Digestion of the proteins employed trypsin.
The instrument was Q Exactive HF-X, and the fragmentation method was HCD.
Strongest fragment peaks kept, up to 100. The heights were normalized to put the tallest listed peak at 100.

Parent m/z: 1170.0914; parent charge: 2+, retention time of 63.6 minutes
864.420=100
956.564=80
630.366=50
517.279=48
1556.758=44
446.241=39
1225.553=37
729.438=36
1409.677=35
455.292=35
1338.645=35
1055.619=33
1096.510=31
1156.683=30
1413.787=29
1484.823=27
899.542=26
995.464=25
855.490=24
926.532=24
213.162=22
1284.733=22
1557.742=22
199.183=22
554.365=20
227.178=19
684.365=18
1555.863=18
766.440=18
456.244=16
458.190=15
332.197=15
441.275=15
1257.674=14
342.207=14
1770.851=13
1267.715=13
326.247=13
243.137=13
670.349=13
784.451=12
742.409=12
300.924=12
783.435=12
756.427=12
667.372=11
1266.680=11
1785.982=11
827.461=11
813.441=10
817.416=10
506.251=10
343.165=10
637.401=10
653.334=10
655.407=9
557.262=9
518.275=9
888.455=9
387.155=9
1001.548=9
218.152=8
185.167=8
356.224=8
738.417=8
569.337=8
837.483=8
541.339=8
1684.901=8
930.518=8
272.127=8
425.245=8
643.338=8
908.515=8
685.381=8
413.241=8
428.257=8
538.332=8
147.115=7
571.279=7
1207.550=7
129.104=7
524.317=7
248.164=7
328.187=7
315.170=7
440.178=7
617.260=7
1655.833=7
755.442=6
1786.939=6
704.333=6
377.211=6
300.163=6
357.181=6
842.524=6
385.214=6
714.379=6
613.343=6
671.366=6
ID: LIADGVDVFALETMPNFEETK [firm, 98%]
Formula: C105H163N23O35S
Theoretical neutral mass: 2338.1403 Da
Protein: Homocysteine S-methyltransferase (mmuM, A0AB35FZ49)
Taxon: Leuconostoc gelidum
Residues whose order the peaks leave open: A3-D4, G5-V6, P15-F17
Explained peaks:
mz,ion
864.42,y7+
1556.76,y13+
1225.55,y10+
1409.68,y12+
1338.65,y11+
1096.51,y9+
995.46,y8+
199.18,a2+
227.18,b2+
684.37,b7+
1770.85,y15+
783.44,b8+
506.25,y4+
343.17,int. ADGV
387.16,int. DGVD
1001.55,b10+
569.34,b6+
541.34,a6+
272.13,int. DGV
413.24,b4+
147.12,y1+
1207.55,y10-H2O+
129.10,y1-H2O+
248.16,y2+
617.26,int. PNFEE
1655.83,y14+
755.44,a8+
377.21,y3+
357.18,int. IADG
Probable second peptide in the scan: VIIEVTEAAEQTVGGIVLANNAK, 2+, precursor 1170.16. Ions: b2+ 213.16, y2+ 218.15, b3+ 326.25, y3+ 332.20, y4+ 446.24, b4+ 455.29, y5+ 517.28, b5+ 554.37, y6+ 630.37, b6+ 655.41, y7+ 729.44, b7+ 784.45, y8+ 842.52, b8+ 855.49, y9+ 899.54, b9+ 926.53, y10+ 956.56, y12+ 1156.68, y14+ 1413.79, y15+ 1484.82, y16+ 1555.86, y17+ 1684.90